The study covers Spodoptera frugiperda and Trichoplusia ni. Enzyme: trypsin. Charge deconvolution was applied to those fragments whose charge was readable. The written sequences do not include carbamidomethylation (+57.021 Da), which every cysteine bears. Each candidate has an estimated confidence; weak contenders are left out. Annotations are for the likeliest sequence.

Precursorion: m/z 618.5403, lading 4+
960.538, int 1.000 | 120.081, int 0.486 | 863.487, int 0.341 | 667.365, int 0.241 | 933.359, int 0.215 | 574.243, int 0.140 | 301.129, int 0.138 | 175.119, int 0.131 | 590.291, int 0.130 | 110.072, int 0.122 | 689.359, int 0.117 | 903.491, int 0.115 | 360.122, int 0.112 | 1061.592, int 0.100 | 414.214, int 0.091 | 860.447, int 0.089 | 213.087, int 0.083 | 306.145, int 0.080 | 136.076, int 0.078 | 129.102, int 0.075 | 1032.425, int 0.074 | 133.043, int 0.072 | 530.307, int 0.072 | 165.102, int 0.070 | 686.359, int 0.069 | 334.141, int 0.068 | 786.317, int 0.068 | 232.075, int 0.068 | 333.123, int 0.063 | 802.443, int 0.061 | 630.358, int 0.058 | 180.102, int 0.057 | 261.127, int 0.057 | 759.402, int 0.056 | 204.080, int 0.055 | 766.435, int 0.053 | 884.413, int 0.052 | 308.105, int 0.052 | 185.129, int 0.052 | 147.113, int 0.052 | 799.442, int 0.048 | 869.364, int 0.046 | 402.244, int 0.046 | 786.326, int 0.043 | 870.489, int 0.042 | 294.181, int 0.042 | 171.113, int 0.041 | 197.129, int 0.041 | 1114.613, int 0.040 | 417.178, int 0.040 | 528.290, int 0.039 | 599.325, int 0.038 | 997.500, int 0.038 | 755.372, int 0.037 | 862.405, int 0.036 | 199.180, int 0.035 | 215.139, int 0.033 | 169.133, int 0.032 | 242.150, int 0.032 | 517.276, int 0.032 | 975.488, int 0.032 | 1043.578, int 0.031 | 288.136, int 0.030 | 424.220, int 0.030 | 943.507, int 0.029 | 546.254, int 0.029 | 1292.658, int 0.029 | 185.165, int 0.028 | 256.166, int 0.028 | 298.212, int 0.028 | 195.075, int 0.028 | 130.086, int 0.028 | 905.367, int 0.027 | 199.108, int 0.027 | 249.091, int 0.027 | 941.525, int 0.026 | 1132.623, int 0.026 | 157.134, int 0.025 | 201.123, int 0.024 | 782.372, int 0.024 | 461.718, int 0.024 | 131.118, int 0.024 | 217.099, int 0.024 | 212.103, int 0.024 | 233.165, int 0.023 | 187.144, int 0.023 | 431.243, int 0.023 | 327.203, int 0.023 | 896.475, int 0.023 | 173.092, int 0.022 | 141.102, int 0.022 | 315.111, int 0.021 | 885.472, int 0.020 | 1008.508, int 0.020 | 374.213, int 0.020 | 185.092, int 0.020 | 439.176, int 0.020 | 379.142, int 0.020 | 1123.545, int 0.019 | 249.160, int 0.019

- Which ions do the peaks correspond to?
  y1 = 175.119 | y5 = 530.307 | y6 = 667.365 | y7 = 766.435 | y8 = 863.487 | y9 = 960.538 | y10 = 1061.592 | y11 = 1132.623 | y12 = 1292.658 | b2 = 301.129 | b3 = 414.214 | b4 = 574.243 | b6 = 786.326 | b7 = 933.359 | b8 = 1032.425 | y9-NH3 = 943.507 | y10-H2O = 1043.578 | y11-H2O = 1114.613 | b7-CH4SO = 869.364 | a4 = 546.254 | a7 = 905.367 | int(LA-CO) = 157.134 | int(PV-CO) = 169.133 | int(TP-CO) = 171.113 | int(AT) = 173.092 | int(PD-CO) = 185.092 | int(LA) = 185.129 | int(PV) = 197.129 | int(TP) = 199.108 | int(CA-CO) = 204.080 | int(PD) = 213.087 | int(CA) = 232.075 | int(PPV) = 294.181 | int(FC) = 308.105 | int(CAT-H2O) = 315.111 | int(CAT) = 333.123 | int(PDM[Oxidation]) = 360.122 | int(FCA) = 379.142 | int(PPVH) = 431.243 | H immonium = 110.072 | F immonium = 120.081 | C(cam) immonium = 133.043 | Y immonium = 136.076

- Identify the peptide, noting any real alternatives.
  * YHLCPDM[Oxidation]VFCATPPVHGNLAR [very high, 99%]

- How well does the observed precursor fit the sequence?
  We calculate m/z 618.5409, so the error is -0.9 ppm.